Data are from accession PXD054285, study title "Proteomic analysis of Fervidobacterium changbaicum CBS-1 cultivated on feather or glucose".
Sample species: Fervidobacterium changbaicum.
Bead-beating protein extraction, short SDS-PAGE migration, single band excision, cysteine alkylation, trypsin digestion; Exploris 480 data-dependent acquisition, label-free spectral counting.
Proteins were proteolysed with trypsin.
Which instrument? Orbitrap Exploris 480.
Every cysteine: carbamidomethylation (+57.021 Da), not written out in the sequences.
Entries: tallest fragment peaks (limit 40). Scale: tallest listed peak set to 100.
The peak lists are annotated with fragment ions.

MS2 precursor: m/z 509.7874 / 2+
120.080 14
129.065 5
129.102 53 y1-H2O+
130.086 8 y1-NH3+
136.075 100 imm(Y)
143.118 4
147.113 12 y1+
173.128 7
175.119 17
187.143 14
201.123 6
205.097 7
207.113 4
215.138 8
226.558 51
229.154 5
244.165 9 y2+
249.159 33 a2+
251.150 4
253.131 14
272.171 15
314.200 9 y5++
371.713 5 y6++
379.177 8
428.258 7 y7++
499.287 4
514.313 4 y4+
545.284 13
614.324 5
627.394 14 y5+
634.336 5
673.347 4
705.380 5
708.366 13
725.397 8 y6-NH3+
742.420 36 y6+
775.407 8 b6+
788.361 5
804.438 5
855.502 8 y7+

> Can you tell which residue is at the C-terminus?
Lysine, written K.

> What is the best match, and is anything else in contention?
YLDLRNPK
How sure: almost certain